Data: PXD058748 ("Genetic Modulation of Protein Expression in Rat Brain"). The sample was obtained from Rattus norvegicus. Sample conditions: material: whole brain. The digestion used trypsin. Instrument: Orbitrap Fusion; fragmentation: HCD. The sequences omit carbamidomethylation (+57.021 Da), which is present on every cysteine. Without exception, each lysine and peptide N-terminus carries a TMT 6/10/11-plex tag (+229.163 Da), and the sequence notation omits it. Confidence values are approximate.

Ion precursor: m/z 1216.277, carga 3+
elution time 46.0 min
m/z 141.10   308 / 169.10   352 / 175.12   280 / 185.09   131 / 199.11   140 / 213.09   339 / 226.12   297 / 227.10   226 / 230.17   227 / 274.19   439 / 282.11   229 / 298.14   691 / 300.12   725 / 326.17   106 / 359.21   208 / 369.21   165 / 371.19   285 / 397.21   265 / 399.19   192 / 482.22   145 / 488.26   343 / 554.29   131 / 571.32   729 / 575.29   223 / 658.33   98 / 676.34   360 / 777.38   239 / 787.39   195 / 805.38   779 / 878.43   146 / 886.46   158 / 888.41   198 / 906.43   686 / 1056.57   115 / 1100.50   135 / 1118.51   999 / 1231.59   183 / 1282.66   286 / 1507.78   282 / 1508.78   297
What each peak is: 141.10 (int(PA-CO)); 169.10 (int(PA)); 175.12 (y_1+); 185.09 (int(PS)); 199.11 (int(TP)); 213.09 (int(PD)); 226.12 (int(QP)); 227.10 (int(PE)); 230.17 (intact tag); 274.19 (y_2+); 282.11 (int(PSD-H2O)); 298.14 (int(PEA)); 300.12 (int(PSD)); 326.17 (int(PDI)); 359.21 (b_1+); 369.21 (int(AIPS)); 397.21 (int(DIPA)); 399.19 (int(PSDV)); 488.26 (b_2+); 554.29 (y_5-NH3+); 571.32 (y_5+); 575.29 (b_3+); 658.33 (b_4-H2O+); 676.34 (b_4+); 777.38 (a_5+); 787.39 (y_7+); 805.38 (b_5+); 878.43 (a_6+); 886.46 (y_8+); 888.41 (b_6-H2O+); 906.43 (b_6+); 1056.57 (y_10+); 1100.50 (b_8-H2O+); 1118.51 (b_8+); 1231.59 (b_9+); 1282.66 (y_12+); 1507.78 (y_14+); 1508.78 (y_14+ isotope)
Candidate peptides:
1. EESTETPDIPAIPSDVTQPQPEAVVSEPAEVR (confident, 99%)
Modified residues: only the fixed ones; Monoisotopic mass: 3645.8100 Da; Cleavages seen: 16 of 31; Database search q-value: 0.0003; Taxon: Rattus norvegicus; Observed mass: 3645.809 Da